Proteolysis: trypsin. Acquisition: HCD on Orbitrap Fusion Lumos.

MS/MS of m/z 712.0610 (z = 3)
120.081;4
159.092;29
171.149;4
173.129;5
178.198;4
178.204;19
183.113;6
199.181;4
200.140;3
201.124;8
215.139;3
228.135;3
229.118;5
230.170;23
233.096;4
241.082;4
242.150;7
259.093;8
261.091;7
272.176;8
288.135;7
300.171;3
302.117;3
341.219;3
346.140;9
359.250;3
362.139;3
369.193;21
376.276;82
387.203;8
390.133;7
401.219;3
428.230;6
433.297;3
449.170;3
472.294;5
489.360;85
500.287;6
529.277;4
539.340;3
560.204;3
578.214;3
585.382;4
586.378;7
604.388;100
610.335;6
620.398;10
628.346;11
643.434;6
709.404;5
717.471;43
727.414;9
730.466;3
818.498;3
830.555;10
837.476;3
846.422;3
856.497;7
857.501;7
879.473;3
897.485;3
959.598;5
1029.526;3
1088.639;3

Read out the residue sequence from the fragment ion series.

The precursor m/z of 712.0610 at charge 3+ translates to a neutral mass of 2133.161 Da.

y series, C-terminal residue first, counted from water plus a proton (19.018):
y1 376.276: +357.258 = K(+229.16)
y2 489.360: +113.084 = L/I
y3 604.388: +115.028 = D
y4 717.471: +113.083 = L/I
y5 830.555: +113.084 = L/I
y6 959.598: +129.043 = E
y7 1088.639: +129.041 = E
Taking the last y ion from MH+ leaves 1045.53 = an unread stretch

From a start of one proton (1.007), the b ions read from the N-terminal end:
b2 201.124: +200.117 = tentatively L/I + S, or T + V, order unknown
b3 387.203: +186.079 = W
b4 500.287: +113.084 = L/I
b5 628.346: +128.059 = Q
b6 727.414: +99.068 = V

Between the cleavages of b 727.414 and y 1088.639, by the precursor mass: 319.12 = an unread stretch

What the steps support is <200.117>WLQV<319.12>EELLDLK[TMT6plex]; they leave the rest open. L = Leu or Ile.

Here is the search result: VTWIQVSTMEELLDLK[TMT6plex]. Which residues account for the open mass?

VT weighs 200.116, for the gap of 200.117.
STM weighs 319.120, for the gap of 319.12.
Its calculated mass is 2133.159 Da, and the precursor gives 2133.161.

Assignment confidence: almost certain
Fragment matches:
159.092 imm W
173.129 a2
183.113 b2-H2O
200.140 int QV-CO
201.124 b2
228.135 int QV
229.118 int LD
230.170 whole tag
233.096 int TM
241.082 int EE-H2O
242.150 int IQ
259.093 int EE
261.091 int ME
272.176 int WI-CO
288.135 int TW
300.171 int WI
341.219 int IQV
359.250 y1-NH3
362.139 int TME
369.193 b3-H2O
376.276 y1
387.203 b3
390.133 int MEE
401.219 int TWI
428.230 int WIQ
449.170 int STME
472.294 a4
489.360 y2
500.287 b4
529.277 int TWIQ
586.378 y3-H2O
604.388 y3
628.346 b5
709.404 b6-H2O
717.471 y4
727.414 b6
830.555 y5
897.485 b8-H2O
959.598 y6
1088.639 y7